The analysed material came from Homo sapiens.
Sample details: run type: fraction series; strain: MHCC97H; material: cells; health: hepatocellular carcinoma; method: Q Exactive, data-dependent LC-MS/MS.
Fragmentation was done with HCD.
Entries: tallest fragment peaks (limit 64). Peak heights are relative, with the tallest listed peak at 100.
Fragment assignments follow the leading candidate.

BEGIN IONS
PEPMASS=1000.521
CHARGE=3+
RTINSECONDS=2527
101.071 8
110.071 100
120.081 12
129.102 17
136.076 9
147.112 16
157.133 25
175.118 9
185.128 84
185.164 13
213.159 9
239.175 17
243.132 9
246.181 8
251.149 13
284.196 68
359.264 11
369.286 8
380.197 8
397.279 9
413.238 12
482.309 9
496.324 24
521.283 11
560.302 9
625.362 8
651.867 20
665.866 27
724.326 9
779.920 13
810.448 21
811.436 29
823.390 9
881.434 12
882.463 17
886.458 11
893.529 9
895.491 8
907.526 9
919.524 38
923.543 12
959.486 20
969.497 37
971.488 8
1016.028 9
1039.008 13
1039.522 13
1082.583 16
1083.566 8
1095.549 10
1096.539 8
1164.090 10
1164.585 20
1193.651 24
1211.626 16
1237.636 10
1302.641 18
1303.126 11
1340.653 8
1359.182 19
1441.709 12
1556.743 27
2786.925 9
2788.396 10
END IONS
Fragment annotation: {"y1": 147.11, "y2": 246.18, "y3": 359.26, "y4": 496.32, "y5": 625.36, "y7": 811.44, "y8": 882.46, "y9": 969.50, "y10": 1082.58, "y11": 1211.63, "y12": 1340.65, "y13": 1441.71, "y14": 1556.74, "y19^2+": 1039.01, "y20^2+": 1095.55, "y21^2+": 1164.09, "b2": 185.13, "b3": 284.20, "b4": 397.28, "b7": 810.45, "b8": 923.54, "b11": 1193.65, "b12^2+": 665.87, "b14^2+": 779.92, "b17^2+": 959.49, "b18^2+": 1016.03, "y1-H2O": 129.10, "b16-NH3^2+": 886.46, "a2": 157.13, "a4": 369.29, "internal VI-CO": 185.16, "internal VI": 213.16, "internal IE": 243.13, "internal HL": 251.15, "internal AVIE": 413.24, "imm. H": 110.07, "imm. F": 120.08, "y21^2+ M+1": 1164.59}
Suggested sequence: LAVIEFHLGVNHIDTEELSAGEEHLVK
Confidence in the match: 99%
Mods: none
Formula: C134H211N35O43
Intensity explained: 72%
Bond coverage: 21 of 26
Taxon: Homo sapiens
Measured neutral mass: 2998.541 Da